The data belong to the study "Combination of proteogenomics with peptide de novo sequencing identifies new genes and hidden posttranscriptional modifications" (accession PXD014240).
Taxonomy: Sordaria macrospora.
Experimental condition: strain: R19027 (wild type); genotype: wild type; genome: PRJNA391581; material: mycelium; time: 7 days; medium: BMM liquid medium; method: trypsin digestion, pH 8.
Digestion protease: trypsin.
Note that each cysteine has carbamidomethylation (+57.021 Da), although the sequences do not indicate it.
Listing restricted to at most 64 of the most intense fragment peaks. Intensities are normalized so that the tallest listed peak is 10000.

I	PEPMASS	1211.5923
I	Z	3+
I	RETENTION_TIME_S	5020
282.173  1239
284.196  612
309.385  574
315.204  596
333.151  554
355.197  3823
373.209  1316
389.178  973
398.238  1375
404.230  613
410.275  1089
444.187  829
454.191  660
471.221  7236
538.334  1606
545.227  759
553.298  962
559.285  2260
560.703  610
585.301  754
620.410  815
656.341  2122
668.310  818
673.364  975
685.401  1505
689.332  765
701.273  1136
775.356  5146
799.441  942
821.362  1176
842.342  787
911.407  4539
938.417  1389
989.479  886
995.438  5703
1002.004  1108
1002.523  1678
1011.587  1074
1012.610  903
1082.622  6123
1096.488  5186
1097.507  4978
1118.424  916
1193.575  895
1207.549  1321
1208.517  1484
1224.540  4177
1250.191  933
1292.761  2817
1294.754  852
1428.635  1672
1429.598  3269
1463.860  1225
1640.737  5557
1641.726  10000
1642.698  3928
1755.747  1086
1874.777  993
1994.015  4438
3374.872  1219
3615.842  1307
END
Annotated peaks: 1641.726 -> y14 isotope, 1082.622 -> b11, 995.438 -> y8, 1640.737 -> y14, 1096.488 -> y9, 775.356 -> y6, 1224.540 -> y10, 355.197 -> y3-H2O, 1292.761 -> b13, 559.285 -> y4, 656.341 -> b7-NH3, 1428.635 -> y12, 938.417 -> y7, 398.238 -> b4, 373.209 -> y3, 410.275 -> int. AKPL, 1755.747 -> y15, 1011.587 -> b10, 673.364 -> b7, 553.298 -> int. PIGLGD, 585.301 -> b6-NH3, 404.230 -> int. FGAK, 284.196 -> b3, 333.151 -> int. ANF
Proposed peptide: VLANFGAKPLAPIGLGDDQDPDGFQTGYSEWEPK - 90%
Calculated mass: 3631.7471 Da | Share of listed intensity explained: 53% | Bonds covered: 16 of 33 | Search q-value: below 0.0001 | Observed mass: 3631.755 Da | Residues the ladder does not order: V1-A3, F5-A7, K8-L10, P12-I13, G14-Q19, P21-D22, G23-F24, S29-E30, E32-K34